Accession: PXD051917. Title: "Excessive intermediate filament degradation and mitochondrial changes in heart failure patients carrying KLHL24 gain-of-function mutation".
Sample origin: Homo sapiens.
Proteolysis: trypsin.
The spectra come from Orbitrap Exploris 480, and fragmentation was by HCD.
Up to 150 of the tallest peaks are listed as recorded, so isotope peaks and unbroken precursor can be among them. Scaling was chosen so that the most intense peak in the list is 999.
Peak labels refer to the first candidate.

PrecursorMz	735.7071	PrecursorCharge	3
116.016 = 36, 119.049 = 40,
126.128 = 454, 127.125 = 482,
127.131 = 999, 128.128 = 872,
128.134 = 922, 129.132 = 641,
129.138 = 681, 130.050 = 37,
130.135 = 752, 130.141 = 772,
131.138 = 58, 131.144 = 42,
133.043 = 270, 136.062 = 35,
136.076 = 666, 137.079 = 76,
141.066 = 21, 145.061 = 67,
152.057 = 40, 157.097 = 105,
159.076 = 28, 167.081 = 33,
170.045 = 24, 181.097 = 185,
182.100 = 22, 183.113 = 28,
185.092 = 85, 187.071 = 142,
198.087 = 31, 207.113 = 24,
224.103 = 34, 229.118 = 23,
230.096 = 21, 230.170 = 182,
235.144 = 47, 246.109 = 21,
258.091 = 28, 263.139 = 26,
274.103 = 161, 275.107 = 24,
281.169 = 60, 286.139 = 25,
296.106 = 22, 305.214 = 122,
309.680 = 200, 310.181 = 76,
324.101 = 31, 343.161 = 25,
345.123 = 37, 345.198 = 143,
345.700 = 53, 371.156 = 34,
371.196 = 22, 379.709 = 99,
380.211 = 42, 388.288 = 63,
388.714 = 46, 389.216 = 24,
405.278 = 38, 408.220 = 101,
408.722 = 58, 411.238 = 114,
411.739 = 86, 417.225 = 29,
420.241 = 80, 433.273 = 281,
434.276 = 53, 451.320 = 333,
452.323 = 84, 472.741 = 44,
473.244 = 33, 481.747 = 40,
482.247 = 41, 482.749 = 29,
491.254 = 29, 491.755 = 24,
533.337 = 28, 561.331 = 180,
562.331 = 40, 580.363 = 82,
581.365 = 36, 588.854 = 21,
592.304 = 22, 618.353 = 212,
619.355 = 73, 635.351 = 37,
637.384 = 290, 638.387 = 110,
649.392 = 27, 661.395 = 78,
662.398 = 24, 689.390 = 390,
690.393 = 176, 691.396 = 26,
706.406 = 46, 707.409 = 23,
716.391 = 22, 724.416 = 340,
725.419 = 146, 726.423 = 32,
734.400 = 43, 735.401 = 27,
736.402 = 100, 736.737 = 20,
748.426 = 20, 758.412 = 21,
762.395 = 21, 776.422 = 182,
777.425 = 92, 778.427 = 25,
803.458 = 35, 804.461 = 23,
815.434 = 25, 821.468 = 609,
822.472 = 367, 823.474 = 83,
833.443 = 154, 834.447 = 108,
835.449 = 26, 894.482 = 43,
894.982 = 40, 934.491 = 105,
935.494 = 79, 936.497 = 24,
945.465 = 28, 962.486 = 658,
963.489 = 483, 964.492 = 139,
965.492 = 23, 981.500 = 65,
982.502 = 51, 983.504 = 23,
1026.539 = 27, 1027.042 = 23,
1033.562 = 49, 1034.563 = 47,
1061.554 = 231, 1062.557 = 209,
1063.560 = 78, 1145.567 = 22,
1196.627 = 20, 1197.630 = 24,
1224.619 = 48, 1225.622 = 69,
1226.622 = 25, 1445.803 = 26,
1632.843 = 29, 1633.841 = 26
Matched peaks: y1 +K(tmtpro) = 451.320, y2 +E = 580.363, y3 +G = 637.384, y4 +S = 724.416, y5 +P = 821.468, y5^2+ = 411.238, y6 +C(cam) = 981.500, y6^2+ = 491.254, b1 +(tmtpro)-Q = 433.273, b2 +Q = 561.331, b3 +G = 618.353, b4 +A = 689.390, b5 +S = 776.422, b6 +G = 833.443, b7 +E = 962.486, b8 +V = 1061.554, b9 +Y = 1224.619, y4-H2O = 706.406, y5-H2O = 803.458, y6-H2O^2+ = 482.247, y8-H2O = 1225.622, b5-H2O = 758.412, b6-H2O = 815.434, b7-NH3 = 945.465, a1 = 405.278, a2 = 533.337, a4 = 661.395, a5 = 748.426, a7 = 934.491, a8 = 1033.562, a9 = 1196.627, int AS-H2O = 141.066, int SG = 145.061, int PS-CO = 157.097, int AS = 159.076, int PS-H2O = 167.081, int PS = 185.092, int GE = 187.071, int EV = 229.118, int C(cam)P-CO = 230.096, int VY-CO = 235.144, int C(cam)P = 258.091, int VY = 263.139, int SGE = 274.103, int GEV = 286.139, int YC(cam)-CO = 296.106, int YC(cam) = 324.101, int C(cam)PS = 345.123, int PSGE = 371.156, Imm-C(cam) = 133.043, Imm-Y = 136.076, whole tag = 305.214, tag reporter = 126.128, tag reporter = 127.125, tag reporter = 127.131, tag reporter = 128.128, tag reporter = 128.134, tag reporter = 129.132, tag reporter = 129.138, tag reporter = 130.135, tag reporter = 130.141, tag reporter = 131.138, tag reporter = 131.144, Imm-Y M+1 = 137.079, int SGE M+1 = 275.107, y5^2+ M+1 = 411.739, b1 M+1 = 434.276, y1 M+1 = 452.323, y6-H2O^2+ M+1 = 482.749, y6^2+ M+1 = 491.755, b2 M+1 = 562.331, y2 M+1 = 581.365, b3 M+1 = 619.355, y3 M+1 = 638.387, a4 M+1 = 662.398, b4 M+1 = 690.393, b4 M+2 = 691.396, y4-H2O M+1 = 707.409, y4 M+1 = 725.419, y4 M+2 = 726.423, b5 M+1 = 777.425, b5 M+2 = 778.427, y5-H2O M+1 = 804.461, y5 M+1 = 822.472, y5 M+2 = 823.474, b6 M+1 = 834.447, b6 M+2 = 835.449, a7 M+1 = 935.494, a7 M+2 = 936.497, b7 M+1 = 963.489, b7 M+2 = 964.492, b7 M+3 = 965.492, y6 M+1 = 982.502, y6 M+2 = 983.504, a8 M+1 = 1034.563, b8 M+1 = 1062.557, b8 M+2 = 1063.560, a9 M+1 = 1197.630, y8-H2O M+1 = 1226.622
Call: (tmtpro)-QQGASGEVYC(cam)PSGEK(tmtpro)
Posterior probability: 99%
Alternatives: none close
Share of listed intensity explained: 87%
Bond coverage: 14 of 14
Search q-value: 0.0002
From protein: Interferon regulatory factor 2-binding protein 2 (IRF2BP2, Q7Z5L9)
Position in protein: 540-554
Organism: Homo sapiens
Neutral mass: 2204.099 Da